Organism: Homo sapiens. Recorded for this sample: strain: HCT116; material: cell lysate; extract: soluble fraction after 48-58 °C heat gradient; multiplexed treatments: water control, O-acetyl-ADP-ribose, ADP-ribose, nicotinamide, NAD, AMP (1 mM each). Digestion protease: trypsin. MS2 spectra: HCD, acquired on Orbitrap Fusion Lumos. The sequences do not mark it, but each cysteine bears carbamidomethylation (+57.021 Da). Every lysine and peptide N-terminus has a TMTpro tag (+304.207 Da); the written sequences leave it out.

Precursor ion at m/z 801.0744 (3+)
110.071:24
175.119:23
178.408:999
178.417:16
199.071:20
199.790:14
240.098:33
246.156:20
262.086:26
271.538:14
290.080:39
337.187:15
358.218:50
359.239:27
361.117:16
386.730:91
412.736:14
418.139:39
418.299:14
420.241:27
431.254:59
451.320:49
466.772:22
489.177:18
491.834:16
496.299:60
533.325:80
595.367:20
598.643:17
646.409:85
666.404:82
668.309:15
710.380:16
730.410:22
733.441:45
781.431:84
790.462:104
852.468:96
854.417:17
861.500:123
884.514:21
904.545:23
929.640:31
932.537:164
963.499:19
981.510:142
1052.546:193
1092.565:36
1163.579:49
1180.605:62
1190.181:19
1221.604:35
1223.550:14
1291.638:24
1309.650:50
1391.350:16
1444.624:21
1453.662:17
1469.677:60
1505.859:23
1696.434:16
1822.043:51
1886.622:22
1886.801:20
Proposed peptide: DLLSGAACEQAEADAVHLAR, 99%
Elemental formula: C94[13C]7H166N28[15N]2O35S; Cleavages seen: 19 of 19; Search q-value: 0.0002
Peak assignments:
1052.546	y10
932.537	b7
981.510	y9
861.500	b6
790.462	b5
852.468	y8
646.409	b3
781.431	y7
666.404	y6
533.325	b2
1180.605	y11
1469.677	y13
496.299	y4
1309.650	y12
1163.579	y11-NH3
733.441	b4
418.139	int. CEQ
290.080	int. CE
1092.565	b8
1221.604	b9
359.239	y3
420.241	b1
262.086	int. CE-CO
110.071	Imm-H
1291.638	y12-H2O
175.119	y1
904.545	a7
595.367	y5
246.156	y2
963.499	y9-H2O
489.177	int. ACEQ
361.117	int. ACE